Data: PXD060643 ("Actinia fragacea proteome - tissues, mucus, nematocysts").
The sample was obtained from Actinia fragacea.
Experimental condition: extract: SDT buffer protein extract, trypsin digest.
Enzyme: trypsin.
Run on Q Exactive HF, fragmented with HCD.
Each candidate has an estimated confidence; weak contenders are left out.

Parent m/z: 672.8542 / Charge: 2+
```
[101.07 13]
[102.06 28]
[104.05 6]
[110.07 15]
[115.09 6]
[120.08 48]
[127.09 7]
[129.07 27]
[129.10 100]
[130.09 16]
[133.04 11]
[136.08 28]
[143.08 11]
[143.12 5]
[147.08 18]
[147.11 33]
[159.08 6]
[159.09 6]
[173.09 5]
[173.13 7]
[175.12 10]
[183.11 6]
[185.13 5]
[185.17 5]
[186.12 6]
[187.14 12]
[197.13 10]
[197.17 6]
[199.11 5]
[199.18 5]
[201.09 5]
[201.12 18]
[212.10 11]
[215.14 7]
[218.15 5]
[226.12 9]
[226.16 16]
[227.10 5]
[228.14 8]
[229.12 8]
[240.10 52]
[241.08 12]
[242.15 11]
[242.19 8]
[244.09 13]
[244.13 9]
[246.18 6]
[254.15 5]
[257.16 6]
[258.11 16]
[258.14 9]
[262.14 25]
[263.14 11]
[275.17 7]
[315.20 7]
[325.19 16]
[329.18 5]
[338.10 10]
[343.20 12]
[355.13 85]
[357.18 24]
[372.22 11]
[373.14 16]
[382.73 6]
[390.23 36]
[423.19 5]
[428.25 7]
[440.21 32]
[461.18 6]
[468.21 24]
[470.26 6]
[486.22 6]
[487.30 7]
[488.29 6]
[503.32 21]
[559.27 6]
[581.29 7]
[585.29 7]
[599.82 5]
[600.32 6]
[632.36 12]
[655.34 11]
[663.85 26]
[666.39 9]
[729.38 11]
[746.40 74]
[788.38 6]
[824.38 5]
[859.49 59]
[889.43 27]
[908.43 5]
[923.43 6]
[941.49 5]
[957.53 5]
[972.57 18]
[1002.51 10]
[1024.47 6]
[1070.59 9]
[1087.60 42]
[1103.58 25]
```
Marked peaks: 101.07 = imm. Q; 102.06 = a1; 129.10 = y1-H2O; 130.09 = y1-NH3; 147.11 = y1; 201.12 = internal-DL-CO; 228.14 = internal-IN; 229.12 = internal-DL; 240.10 = b2-H2O; 241.08 = b2-NH3; 242.19 = internal-IK; 244.09 = internal-QD; 244.13 = y2-H2O; 258.11 = b2; 262.14 = y2; 355.13 = b3-H2O; 357.18 = internal-QDL; 372.22 = y3-H2O; 373.14 = b3; 390.23 = y3; 468.21 = b4-H2O; 470.26 = internal-QDLI; 486.22 = b4; 503.32 = y4; 581.29 = b5-H2O; 599.82 = y10-NH3(2+); 600.32 = y10-NH3(2+) 13C; 632.36 = y5; 663.85 = prec-H2O(2+); 729.38 = y6-NH3; 746.40 = y6; 824.38 = b7-H2O; 859.49 = y7; 972.57 = y8; 1087.60 = y9
Sequence: EQDLINEIKDK [confident, 99%]
Chemical formula: C57H97N15O22
Calculated mass: 1343.6933 Da
Matched intensity: 57%
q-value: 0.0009
Source protein: Eukaryotic translation initiation factor 5A (LOC116291404, A0A6P8HHL6)
Stretches of unproven order: E1-Q2